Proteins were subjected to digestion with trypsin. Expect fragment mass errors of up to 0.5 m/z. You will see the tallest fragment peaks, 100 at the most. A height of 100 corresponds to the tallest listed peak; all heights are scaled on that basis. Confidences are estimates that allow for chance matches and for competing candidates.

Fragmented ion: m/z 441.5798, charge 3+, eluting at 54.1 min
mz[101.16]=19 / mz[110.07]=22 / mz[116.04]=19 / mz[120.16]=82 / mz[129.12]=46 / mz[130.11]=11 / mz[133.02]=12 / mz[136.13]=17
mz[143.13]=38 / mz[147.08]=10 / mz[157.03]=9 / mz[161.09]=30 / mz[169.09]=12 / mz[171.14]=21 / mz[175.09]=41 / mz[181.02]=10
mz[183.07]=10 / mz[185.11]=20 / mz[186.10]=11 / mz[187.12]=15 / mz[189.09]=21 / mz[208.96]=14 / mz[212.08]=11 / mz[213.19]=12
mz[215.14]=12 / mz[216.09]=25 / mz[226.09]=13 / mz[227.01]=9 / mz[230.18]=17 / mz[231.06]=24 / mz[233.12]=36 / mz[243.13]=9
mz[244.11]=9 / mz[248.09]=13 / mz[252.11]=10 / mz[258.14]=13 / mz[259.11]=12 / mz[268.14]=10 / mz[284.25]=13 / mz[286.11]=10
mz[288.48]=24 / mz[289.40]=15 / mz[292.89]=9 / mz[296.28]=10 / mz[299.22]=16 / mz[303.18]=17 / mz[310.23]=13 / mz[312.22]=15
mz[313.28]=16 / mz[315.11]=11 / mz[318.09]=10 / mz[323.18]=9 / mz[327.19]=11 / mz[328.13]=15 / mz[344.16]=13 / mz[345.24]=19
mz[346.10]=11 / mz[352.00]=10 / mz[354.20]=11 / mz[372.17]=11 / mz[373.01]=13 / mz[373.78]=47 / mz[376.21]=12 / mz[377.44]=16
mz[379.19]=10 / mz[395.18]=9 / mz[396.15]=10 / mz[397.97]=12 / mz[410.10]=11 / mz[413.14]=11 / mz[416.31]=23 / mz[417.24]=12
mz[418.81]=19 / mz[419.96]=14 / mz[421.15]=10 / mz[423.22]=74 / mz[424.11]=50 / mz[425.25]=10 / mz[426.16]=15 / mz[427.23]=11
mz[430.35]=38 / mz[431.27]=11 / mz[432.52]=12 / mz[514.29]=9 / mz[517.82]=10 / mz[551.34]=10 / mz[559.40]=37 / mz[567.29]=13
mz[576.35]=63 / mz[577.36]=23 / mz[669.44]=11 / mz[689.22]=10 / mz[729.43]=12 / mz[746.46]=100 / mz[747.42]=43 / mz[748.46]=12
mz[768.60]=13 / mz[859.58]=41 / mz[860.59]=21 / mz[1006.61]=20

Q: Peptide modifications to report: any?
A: Yes. On the peptide: carbamidomethylation on C8.

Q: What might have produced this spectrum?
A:
* TSQFLGIC(cam)IKR: 99%

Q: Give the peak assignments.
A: 746.46 -> y6, 120.16 -> Imm-F, 576.35 -> y4, 373.78 -> y6++, 175.09 -> y1, 859.58 -> y7, 430.35 -> y7++, 161.09 -> a2, 416.31 -> y3, 171.14 -> b2-H2O, 860.59 -> y7 M+1, 189.09 -> b2, 1006.61 -> y8, 345.24 -> y5++, 303.18 -> y2, 729.43 -> b7-H2O or y6-NH3

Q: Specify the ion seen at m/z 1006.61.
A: The peak at m/z 1006.61 is y8: the last 8 residues (FLGICIKR), charge 1+.

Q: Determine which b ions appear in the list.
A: b2.

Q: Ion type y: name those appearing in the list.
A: y1, y2, y3, y4, y5, y6, y7 and y8.